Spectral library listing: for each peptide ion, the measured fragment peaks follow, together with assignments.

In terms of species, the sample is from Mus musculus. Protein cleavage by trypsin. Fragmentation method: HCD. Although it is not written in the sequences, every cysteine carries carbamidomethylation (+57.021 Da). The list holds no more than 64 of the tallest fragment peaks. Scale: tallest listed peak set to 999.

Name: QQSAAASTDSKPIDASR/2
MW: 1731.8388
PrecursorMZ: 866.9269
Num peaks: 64
129.066 38
129.103 43
146.092 122
175.119 138 y1
212.103 43 int. SAA-H2O
216.376 231
230.114 43 int. SAA
239.114 93 b2-H2O
240.098 133 b2-NH3
257.124 189 b2
262.150 39 y2
302.842 63
309.119 83
326.147 57 b3-H2O
327.129 171 b3-NH3
333.187 302 y3
336.641 43
344.157 86 b3
352.164 42
370.173 53
380.157 160
397.187 72 b4-H2O
398.166 291 b4-NH3
415.192 51 b4
448.217 86 y4
468.217 97 b5-H2O
469.205 350 b5-NH3
469.278 56
472.325 93
486.231 58 b5
540.242 140 b6-NH3
557.271 66 b6
580.289 81 y11-NH3++
640.269 128
658.351 530 y6
704.867 88
725.364 49
725.876 262
737.874 95
738.863 75 y15++
758.877 146
767.889 132
786.442 85 y7
803.393 58
831.364 43
840.409 44
842.366 58 b9-H2O
843.354 47 b9-NH3
848.915 104
849.412 296
857.922 774 parent-H2O++
858.416 999 parent-NH3++
873.478 388 y8
988.507 111 y9
1089.551 183 y10
1159.567 58 y11-NH3
1176.586 416 y11
1247.623 349 y12
1318.677 206 y13
1319.661 124
1383.643 65 b14-NH3
1389.681 132 y14
1438.783 50
1476.734 262 y15
Certainty: secure

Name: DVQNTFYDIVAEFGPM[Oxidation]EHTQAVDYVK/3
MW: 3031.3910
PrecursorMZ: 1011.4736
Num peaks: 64
215.102 512 b2
215.139 250
216.098 405 int. NT
226.083 267
243.109 580 int. QN
327.131 291
343.159 574 b3
344.157 311 int. QNT
360.122 268
409.245 480 y3
426.168 343 int. FYD
473.209 255
524.272 475 y4
540.241 486 b5-H2O
558.249 609 b5
687.313 331 b6-H2O
694.377 301 y6
717.339 492 y12++
745.851 523 y13++
746.344 505
811.412 245
811.911 458
819.382 754 y14++
820.399 290
883.908 344 y15++
887.421 282 y16-CH4SO++
919.422 999 y16++
923.490 487 y8
928.436 335
934.446 329
965.463 242
966.471 314
967.446 306
968.959 672 y17++
989.488 263
993.499 280 y18-CH4SO++
1001.988 302
1002.513 383
1025.483 365 y18++
1026.004 337
1060.538 388 y9
1083.015 453 y19++
1164.546 892 y20++
1189.567 243 y10
1198.617 327
1226.614 271
1238.087 461 y21++
1273.636 271
1288.611 298 y22++
1314.607 255
1337.624 459
1345.611 417 y23++
1369.673 310 y12-CH4SO
1399.693 426
1426.692 419 y13-CH4SO
1427.714 350
1433.666 547 y12
1490.703 869 y13
1551.785 753
1637.770 658 y14
1766.805 330 y15
1773.824 262
1837.877 481 y16
1936.892 250 y17
Certainty: secure